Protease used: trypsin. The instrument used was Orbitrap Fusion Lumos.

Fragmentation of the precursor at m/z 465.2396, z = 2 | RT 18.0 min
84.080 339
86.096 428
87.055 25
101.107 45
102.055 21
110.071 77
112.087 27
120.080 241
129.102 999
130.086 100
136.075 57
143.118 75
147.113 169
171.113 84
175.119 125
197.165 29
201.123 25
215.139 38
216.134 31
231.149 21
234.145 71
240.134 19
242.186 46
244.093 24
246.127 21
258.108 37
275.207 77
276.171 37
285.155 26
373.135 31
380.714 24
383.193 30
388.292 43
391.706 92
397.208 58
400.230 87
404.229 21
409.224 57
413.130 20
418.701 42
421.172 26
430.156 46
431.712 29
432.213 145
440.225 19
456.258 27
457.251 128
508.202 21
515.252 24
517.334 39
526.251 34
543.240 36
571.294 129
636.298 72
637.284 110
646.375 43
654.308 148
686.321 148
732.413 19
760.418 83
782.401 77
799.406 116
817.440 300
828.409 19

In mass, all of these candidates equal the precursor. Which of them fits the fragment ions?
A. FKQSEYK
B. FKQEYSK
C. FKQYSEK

Option B, FKQEYSK.

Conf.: 99%
Peak annotations: y1-H2O 129.102, imm. K-NH3 84.080, imm. F 120.080, y1 147.113, y5 654.308, y5-NH3 637.284, y1-NH3 130.086, y6^2 391.706, y6 782.401, y5-H2O 636.298, y2 234.145, y3 397.208, imm. Y 136.075, imm. K 101.107, b2 276.171, y4 526.251, y2-H2O 216.134, y6-NH3^2 383.193, internal-QEY 421.172, imm. E 102.055, b3 404.229, internal-QEYS 508.202
Likely interfering peptide: LGNEEIKK, charge 2, m/z 465.77; its peaks: b2 171.113, y2 275.207, b3 285.155, y3 388.292, y4 517.334, b5 543.240, y5 646.375, y6 760.418, y7 817.440